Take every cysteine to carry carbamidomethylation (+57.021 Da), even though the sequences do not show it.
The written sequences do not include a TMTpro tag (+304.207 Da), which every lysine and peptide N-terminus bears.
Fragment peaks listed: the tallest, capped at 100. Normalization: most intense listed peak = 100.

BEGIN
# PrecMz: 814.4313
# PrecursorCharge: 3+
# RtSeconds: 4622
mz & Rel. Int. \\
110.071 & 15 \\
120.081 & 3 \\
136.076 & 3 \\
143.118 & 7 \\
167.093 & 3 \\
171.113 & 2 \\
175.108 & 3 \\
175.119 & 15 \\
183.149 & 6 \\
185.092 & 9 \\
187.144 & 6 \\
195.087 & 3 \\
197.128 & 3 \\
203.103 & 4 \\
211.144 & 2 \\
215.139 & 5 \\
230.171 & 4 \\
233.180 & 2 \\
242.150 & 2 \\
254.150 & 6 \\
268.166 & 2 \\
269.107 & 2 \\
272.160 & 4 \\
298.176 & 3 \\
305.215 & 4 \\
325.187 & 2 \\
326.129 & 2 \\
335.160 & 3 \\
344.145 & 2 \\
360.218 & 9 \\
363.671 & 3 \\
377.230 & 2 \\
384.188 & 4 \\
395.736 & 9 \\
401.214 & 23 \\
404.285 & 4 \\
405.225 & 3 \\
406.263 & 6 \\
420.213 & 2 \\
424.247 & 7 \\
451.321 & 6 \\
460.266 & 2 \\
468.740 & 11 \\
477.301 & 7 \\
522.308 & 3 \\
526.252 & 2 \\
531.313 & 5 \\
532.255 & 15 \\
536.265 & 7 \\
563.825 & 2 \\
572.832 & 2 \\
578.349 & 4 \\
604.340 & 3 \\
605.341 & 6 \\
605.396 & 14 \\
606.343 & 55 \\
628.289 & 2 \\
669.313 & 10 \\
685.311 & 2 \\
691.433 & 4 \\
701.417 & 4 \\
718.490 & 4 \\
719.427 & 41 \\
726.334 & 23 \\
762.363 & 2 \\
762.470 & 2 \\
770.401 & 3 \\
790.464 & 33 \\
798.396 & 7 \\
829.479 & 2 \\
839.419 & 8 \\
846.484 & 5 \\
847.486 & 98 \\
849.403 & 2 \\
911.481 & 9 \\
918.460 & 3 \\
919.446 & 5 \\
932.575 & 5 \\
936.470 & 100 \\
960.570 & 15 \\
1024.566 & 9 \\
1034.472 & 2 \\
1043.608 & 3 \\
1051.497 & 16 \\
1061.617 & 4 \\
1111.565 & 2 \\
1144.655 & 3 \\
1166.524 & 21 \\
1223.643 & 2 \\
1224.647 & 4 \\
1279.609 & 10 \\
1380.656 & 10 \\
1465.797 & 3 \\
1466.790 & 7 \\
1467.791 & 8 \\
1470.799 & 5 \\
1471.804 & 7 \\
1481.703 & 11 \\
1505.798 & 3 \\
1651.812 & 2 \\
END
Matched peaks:
y1+ +R: 175.119
y3+ +PE: 401.214
y4+ +M: 532.255
y5+ +H: 669.313
y5++: 335.160
y6+ +G: 726.334
y6++: 363.671
y7+ +L: 839.419
y7++: 420.213
y8+ +P: 936.470
y8++: 468.740
y9+ +D: 1051.497
y9++: 526.252
y10+ +D: 1166.524
y11+ +L: 1279.609
y12+ +T: 1380.656
y13+ +T: 1481.703
y15+ +GI: 1651.812
b1+ +T: 406.263
b2+ +A: 477.301
b3+ +E: 606.343
b4+ +L: 719.427
b5+ +A: 790.464
b6+ +G: 847.486
b7+ +I: 960.570
b8+ +T: 1061.617
b12+: 1505.798
y3-NH3+: 384.188
y8-NH3+: 919.446
y9-NH3+: 1034.472
b4-H2O+: 701.417
b6-H2O+: 829.479
b8-H2O+: 1043.608
b9-H2O+: 1144.655
a3+: 578.349
a4+: 691.433
a5+: 762.470
a7+: 932.575
internal GI-CO: 143.118
internal GH-CO: 167.093
internal GI: 171.113
internal TT-CO: 175.108
internal PL-CO: 183.149
internal TT-H2O: 185.092
internal IT-CO: 187.144
internal GH: 195.087
internal IT-H2O: 197.128
internal TT: 203.103
internal PL: 211.144
internal IT: 215.139
internal LAG: 242.150
internal GIT-H2O: 254.150
internal PLG: 268.166
internal HM: 269.107
internal GIT: 272.160
internal GHM: 326.129
internal LDD: 344.145
internal PLGH: 405.225
internal PLGHM: 536.265
immonium H: 110.071
intact tag: 305.215
Suggested sequence: TAELAGITTLDDPLGHMPER
Posterior probability: 99%
Modified residues: only the fixed ones
Chemical formula: C99[13C]7H174N26[15N]2O35S
Calculated mass: 2440.2593 Da
Precursor error: +5.2 ppm
Bond coverage: 18 of 19
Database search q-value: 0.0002
Protein: Myeloid differentiation primary response protein MyD88 (MYD88, Q99836)
Location: 141-160
Species: Homo sapiens
Observed mass: 2440.272 Da
Order not shown by the fragments: P18-E19

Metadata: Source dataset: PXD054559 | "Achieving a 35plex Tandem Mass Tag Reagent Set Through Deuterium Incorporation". The sample was obtained from Homo sapiens. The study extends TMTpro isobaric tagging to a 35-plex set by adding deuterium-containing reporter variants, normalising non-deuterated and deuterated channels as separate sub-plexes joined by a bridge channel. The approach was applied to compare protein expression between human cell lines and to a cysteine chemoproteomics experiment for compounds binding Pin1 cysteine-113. The digestion used trypsin. The technique used to fragment the peptides was HCD.